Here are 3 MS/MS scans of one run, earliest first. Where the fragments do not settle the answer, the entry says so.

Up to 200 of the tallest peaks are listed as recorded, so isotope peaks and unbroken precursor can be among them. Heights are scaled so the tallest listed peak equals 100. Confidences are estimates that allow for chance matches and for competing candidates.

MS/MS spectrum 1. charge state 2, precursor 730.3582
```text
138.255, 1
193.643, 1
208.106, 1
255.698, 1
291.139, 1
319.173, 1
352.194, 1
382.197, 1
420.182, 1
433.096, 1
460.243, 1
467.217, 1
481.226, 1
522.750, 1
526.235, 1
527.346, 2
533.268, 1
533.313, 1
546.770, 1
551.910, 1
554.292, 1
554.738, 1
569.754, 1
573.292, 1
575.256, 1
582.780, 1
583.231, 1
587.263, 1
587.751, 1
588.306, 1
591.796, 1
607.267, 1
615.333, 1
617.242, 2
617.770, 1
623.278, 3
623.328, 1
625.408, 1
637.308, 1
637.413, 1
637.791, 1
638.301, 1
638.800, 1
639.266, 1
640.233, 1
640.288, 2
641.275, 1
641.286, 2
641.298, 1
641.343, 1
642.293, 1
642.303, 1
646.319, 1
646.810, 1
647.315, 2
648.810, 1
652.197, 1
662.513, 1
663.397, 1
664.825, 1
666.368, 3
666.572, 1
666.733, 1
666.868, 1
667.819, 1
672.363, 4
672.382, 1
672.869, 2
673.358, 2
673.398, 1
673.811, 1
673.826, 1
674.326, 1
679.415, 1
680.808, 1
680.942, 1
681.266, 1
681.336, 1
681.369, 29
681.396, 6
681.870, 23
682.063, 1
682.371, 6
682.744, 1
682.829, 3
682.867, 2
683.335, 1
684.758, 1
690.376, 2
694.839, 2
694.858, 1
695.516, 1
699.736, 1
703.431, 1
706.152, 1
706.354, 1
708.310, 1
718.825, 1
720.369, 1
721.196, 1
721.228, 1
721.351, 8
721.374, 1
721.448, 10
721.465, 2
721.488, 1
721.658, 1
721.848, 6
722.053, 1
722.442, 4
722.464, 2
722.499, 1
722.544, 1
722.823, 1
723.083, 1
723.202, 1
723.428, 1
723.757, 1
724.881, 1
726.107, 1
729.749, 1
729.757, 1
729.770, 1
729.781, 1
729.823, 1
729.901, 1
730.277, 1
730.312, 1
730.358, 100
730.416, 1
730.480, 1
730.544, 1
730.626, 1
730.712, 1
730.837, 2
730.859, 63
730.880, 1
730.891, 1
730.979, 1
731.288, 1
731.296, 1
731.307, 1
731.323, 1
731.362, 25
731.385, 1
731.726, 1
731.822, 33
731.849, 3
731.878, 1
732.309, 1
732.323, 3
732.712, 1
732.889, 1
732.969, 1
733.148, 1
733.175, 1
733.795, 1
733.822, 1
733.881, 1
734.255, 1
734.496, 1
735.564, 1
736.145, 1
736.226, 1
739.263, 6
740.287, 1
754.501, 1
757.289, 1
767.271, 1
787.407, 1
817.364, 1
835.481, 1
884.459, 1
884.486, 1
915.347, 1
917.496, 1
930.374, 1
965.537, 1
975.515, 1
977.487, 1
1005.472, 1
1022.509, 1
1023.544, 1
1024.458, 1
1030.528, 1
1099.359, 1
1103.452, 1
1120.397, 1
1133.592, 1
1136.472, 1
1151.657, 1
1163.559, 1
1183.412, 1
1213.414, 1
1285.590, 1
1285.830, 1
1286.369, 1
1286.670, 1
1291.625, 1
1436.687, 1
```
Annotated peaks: 467.217 b5-H2O; 522.750 y9-H2O²⁺; 527.346 y4; 637.308 y11-H2O²⁺; 637.791 y11-NH3²⁺; 646.319 y11²⁺; 681.369 parent-H3PO4²⁺; 681.870 parent-H3PO4²⁺+i; 682.371 parent-H3PO4²⁺+2i; 682.867 parent-H3PO4²⁺+3i; 694.839 y12²⁺; 721.351 parent-H2O²⁺; 721.448 y6; 730.358 parent²⁺; 739.263 b7; 915.347 b9-H2O; 1163.559 y10; 1285.590 b12; 1291.625 y11
Proposed sequence: APQTSSS(+79.97)PPPVRR
Estimated confidence: favoured
Alternatives: APQTS(+79.97)SSPPPVRR, outside chance; APQTSS(+79.97)SPPPVRR, outside chance

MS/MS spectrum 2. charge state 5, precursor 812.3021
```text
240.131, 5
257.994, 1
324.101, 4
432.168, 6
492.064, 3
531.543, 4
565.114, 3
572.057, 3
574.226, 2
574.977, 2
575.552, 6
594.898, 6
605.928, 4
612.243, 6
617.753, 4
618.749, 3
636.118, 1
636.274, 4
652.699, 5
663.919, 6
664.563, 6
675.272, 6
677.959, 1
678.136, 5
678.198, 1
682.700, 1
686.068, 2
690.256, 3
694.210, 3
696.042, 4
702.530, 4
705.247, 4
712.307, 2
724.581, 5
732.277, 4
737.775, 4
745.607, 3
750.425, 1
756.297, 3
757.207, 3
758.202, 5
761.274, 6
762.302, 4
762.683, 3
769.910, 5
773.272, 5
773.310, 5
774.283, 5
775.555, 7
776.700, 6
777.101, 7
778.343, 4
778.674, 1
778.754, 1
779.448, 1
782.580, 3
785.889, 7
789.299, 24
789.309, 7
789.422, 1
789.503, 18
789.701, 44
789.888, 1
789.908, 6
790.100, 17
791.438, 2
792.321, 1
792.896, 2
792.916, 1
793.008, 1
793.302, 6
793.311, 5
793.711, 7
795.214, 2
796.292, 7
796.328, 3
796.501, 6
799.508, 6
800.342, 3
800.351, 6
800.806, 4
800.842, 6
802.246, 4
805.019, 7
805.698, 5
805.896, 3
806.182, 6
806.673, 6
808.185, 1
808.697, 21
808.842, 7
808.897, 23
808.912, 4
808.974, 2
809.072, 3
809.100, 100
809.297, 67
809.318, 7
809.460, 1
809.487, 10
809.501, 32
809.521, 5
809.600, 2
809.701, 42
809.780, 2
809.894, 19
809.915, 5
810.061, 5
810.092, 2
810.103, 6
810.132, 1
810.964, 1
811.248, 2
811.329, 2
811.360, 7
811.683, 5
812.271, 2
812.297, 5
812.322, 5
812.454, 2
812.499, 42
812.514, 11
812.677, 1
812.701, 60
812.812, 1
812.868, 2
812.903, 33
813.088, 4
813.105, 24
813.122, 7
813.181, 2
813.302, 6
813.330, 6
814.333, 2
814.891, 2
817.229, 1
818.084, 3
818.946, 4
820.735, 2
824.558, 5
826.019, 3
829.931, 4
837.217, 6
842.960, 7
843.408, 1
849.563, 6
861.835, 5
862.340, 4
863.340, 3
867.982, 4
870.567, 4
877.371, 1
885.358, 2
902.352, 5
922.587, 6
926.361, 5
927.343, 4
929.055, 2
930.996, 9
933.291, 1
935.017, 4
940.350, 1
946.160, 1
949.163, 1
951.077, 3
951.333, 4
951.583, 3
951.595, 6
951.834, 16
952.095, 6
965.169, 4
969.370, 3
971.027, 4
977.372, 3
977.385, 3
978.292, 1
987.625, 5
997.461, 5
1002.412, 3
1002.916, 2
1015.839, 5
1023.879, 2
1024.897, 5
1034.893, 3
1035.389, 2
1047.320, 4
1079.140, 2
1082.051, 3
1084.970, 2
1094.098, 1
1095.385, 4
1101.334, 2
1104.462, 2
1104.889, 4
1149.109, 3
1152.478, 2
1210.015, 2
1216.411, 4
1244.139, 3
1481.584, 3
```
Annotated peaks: 240.131 b2-NH3; 432.168 y7²⁺; 574.226 y9²⁺; 575.552 b14³⁺; 617.753 y10²⁺; 675.272 y11²⁺; 712.307 y6-CH4SO; 732.277 y12²⁺; 796.328 y13²⁺; 799.508 parent-CH4SO⁵⁺; 800.351 b7; 808.697 parent-H2O⁵⁺; 808.897 parent-NH3⁵⁺; 861.835 y14²⁺; 862.340 y14²⁺+i; 902.352 y22³⁺; 926.361 y15²⁺; 971.027 b24³⁺; 1095.385 b18-NH3²⁺
Proposed sequence: QKPESDDDS(+79.97)DRENKGEDT(+79.97)EMQNDSFHSDSHM(+15.99)DR
Estimated confidence: uncertain
Alternatives: QKPES(+79.97)DDDS(+79.97)DRENKGEDTEMQNDSFHSDSHM(+15.99)DR, outside chance; QKPES(+79.97)DDDSDRENKGEDT(+79.97)EMQNDSFHSDSHM(+15.99)DR, outside chance

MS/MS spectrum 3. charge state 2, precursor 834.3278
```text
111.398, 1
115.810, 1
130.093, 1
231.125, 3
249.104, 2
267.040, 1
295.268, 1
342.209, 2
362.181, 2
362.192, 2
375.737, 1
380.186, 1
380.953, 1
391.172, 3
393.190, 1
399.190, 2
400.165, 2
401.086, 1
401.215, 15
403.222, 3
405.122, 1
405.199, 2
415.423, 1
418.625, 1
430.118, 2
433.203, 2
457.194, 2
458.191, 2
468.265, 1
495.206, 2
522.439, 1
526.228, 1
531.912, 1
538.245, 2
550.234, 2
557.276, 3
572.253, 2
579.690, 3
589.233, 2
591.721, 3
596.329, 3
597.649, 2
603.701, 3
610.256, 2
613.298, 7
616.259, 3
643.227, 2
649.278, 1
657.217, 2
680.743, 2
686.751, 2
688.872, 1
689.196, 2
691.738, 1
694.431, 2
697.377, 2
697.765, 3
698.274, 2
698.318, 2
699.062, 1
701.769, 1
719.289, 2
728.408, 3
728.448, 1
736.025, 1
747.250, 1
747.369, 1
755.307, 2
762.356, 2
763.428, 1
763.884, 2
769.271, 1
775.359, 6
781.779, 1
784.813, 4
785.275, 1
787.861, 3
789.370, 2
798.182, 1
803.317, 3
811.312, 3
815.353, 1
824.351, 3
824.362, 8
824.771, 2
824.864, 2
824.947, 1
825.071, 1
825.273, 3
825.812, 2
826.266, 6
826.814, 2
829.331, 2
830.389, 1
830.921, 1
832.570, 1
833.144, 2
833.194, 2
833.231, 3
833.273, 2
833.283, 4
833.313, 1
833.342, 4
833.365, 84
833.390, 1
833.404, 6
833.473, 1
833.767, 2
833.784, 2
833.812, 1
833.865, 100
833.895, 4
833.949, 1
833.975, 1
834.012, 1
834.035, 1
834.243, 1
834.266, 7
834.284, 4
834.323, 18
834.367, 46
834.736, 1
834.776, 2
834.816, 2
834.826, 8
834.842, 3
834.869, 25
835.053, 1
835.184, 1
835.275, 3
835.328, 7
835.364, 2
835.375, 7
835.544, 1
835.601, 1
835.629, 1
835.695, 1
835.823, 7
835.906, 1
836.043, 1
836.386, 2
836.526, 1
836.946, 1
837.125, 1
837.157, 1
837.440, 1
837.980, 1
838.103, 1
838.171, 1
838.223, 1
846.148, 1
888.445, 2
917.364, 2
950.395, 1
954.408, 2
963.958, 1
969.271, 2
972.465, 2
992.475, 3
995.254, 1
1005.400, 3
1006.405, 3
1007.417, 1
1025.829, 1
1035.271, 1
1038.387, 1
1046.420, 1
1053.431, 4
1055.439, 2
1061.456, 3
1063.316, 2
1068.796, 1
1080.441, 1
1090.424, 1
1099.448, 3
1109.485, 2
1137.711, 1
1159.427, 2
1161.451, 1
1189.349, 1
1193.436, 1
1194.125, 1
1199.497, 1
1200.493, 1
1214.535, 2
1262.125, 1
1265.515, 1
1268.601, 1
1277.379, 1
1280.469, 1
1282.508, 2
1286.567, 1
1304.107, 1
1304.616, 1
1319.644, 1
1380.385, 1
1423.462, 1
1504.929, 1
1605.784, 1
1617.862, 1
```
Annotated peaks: 649.278 y7; 697.765 y13²⁺; 762.356 y8; 825.812 parent-NH3²⁺; 834.323 parent²⁺; 1005.400 y9; 1006.405 y9+i; 1007.417 y9+2i; 1090.424 b9; 1159.427 b10-H2O; 1193.436 y11; 1280.469 y12
Proposed sequence: WSNSGMY(+79.97)LASGGDDK
Estimated confidence: probable
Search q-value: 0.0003

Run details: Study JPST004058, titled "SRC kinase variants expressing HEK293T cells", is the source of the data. Taxon: Homo sapiens. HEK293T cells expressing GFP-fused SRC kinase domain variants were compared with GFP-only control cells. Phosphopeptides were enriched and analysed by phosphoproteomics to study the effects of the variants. The proteins underwent trypsin digestion.